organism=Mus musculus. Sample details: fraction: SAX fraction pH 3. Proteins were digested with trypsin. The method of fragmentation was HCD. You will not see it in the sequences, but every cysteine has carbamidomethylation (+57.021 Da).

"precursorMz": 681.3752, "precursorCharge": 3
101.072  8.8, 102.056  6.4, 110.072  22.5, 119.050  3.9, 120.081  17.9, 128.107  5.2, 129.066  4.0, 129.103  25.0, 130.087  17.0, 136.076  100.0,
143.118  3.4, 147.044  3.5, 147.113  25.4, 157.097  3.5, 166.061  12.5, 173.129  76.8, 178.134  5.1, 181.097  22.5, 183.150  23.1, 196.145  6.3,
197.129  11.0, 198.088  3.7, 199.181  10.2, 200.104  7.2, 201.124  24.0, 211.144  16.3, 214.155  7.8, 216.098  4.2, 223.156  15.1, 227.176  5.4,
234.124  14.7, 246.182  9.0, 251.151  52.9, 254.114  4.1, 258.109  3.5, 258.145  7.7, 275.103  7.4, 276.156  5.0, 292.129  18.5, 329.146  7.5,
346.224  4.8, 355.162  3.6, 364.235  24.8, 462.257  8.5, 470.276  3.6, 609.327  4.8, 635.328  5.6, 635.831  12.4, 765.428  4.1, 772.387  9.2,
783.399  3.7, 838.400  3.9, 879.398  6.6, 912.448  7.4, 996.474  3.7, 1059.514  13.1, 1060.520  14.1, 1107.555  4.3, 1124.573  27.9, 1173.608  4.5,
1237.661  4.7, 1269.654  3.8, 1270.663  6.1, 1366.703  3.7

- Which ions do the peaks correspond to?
  Q immonium at 101.072, E immonium at 102.056, H immonium at 110.072, F immonium at 120.081, y1-H2O at 129.103, y1-NH3 at 130.087, y1 at 147.113, a2 at 223.156, y2 at 246.182, b2 at 251.151, int(AQE) at 329.146, b3-H2O at 346.224, b3 at 364.235, y4 at 462.257, y5 at 609.327, y6 at 765.428, y13++ at 783.399, y9-NH3 at 1107.555, y9 at 1124.573, y10 at 1237.661, y11 at 1366.703

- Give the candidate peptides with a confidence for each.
  1. LHLIAQELPFDRFSEVK | 99%